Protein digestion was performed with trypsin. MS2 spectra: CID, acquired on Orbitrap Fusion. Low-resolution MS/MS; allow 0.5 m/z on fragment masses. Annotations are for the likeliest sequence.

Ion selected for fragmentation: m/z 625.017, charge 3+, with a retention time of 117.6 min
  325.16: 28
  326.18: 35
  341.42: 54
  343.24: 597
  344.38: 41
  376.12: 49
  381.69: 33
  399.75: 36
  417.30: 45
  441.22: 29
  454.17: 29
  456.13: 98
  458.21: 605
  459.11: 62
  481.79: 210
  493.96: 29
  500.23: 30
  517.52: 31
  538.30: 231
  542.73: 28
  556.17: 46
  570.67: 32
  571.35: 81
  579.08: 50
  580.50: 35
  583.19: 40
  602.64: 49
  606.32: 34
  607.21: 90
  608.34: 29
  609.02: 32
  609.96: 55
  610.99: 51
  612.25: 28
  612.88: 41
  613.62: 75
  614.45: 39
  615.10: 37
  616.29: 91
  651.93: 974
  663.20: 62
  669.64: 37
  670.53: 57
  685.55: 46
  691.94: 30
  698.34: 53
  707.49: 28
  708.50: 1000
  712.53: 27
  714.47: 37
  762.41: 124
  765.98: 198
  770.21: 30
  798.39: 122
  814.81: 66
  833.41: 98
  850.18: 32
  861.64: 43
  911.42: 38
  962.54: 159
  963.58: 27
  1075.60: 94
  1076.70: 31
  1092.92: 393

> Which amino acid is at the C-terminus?
R (arginine).

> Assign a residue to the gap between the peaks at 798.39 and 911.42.
Gap: 113.03 | Match: leucine or isoleucine (L/I) | Residue mass: 113.08

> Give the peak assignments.
325.16 is y3-H2O | 326.18 is y3-NH3 | 343.24 is y3 | 399.75 is y7++ | 441.22 is y4-NH3 | 456.13 is y8++ | 458.21 is y4 | 459.11 is y4 isotope | 481.79 is b7++ | 538.30 is b8++ | 571.35 is y5 | 651.93 is b10++ | 708.50 is b11++ | 762.41 is b5 | 765.98 is b12++ | 798.39 is y7 | 833.41 is b6 | 911.42 is y8 | 962.54 is b7 | 963.58 is b7 isotope | 1075.60 is b8 | 1076.70 is b8 isotope

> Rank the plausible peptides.
[TMT6plex]-ANTFVAELK[Acetyl]GLDPAR (99%)